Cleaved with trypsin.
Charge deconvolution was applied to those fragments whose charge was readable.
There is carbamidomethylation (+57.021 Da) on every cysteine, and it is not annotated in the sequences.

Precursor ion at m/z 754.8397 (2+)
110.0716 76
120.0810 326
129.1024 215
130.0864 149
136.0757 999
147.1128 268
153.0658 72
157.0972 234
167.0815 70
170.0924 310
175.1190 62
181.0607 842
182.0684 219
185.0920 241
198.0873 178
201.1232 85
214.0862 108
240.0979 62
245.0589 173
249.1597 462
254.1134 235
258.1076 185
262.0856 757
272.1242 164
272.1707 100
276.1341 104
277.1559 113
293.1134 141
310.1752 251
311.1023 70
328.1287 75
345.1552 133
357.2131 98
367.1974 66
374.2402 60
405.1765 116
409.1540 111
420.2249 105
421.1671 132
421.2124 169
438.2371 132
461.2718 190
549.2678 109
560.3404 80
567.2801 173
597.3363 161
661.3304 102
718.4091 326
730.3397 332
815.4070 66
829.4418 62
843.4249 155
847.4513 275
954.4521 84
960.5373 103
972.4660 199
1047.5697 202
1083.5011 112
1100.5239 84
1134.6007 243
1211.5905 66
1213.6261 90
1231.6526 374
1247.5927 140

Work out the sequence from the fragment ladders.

With m/z 754.8397 and charge 2+, the precursor has a neutral mass of 1507.665 Da.

For the y series, read from the C-terminus and start from water plus a proton (19.018):
y1 147.1128: +128.0950 = K
y2 310.1752: +163.0624 = Y
y3 438.2371: +128.0619 = Q
y4 567.2801: +129.0430 = E
y5 730.3397: +163.0596 = Y
y6 843.4249: +113.0852 = L/I
y7 972.4660: +129.0411 = E
y8 1100.5239: +128.0579 = Q
y9 1247.5927: +147.0688 = F
Between the last y ion and the whole peptide (MH+): 261.08 = perhaps C(+57.02) + T, or M(+15.99) + N (order unknown)

b series, N-terminal end first, starting from the mass of a proton (1.007):
b2 262.0856: +261.0783 = perhaps C(+57.02) + T, or M(+15.99) + N (order unknown)
b3 409.1540: +147.0684 = F

What the steps support is [gap 261.0783]FQELYEQYK; they leave the rest open. L = Leu or Ile.

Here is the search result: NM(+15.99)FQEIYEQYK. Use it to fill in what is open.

NM(+15.99) weighs 261.078, for the gap of 261.0783.
The whole peptide comes to 1507.665 Da, against 1507.665 measured.

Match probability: 99%
Peak assignments: [(120.0810, "immonium F"), (129.1024, "y1-H2O"), (130.0864, "y1-NH3"), (136.0757, "immonium Y"), (147.1128, "y1"), (198.0873, "b2-CH4SO"), (245.0589, "b2-NH3"), (262.0856, "b2"), (310.1752, "y2"), (345.1552, "b3-CH4SO"), (405.1765, "int. FQE"), (409.1540, "b3"), (420.2249, "y3-H2O"), (421.2124, "y3-NH3"), (438.2371, "y3"), (549.2678, "y4-H2O"), (567.2801, "y4"), (730.3397, "y5"), (843.4249, "y6"), (954.4521, "y7-H2O"), (972.4660, "y7"), (1083.5011, "y8-NH3"), (1100.5239, "y8"), (1247.5927, "y9")]